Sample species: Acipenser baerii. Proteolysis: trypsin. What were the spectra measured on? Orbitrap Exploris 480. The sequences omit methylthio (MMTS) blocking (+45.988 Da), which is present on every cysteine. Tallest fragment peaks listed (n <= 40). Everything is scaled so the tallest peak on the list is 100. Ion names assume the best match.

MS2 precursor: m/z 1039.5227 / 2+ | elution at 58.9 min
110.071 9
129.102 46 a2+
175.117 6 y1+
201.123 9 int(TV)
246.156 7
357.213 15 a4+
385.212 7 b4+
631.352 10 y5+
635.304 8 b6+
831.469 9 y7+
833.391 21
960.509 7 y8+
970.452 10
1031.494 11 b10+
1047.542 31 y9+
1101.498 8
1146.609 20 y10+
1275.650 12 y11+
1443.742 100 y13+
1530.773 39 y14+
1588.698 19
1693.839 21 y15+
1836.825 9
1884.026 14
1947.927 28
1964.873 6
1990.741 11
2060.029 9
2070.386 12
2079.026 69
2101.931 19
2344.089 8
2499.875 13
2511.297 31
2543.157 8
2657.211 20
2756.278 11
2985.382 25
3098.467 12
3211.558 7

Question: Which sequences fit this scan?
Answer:
#1 VGN[Deamidated]IYSPAEVSETVTNIQR 0.95

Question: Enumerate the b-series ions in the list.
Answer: b4, b6 and b10.

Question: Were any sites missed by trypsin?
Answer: None present.

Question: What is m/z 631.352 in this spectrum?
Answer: m/z: 631.352 | Ion: y5+ | Description: the last 5 residues (TNIQR), charge 1+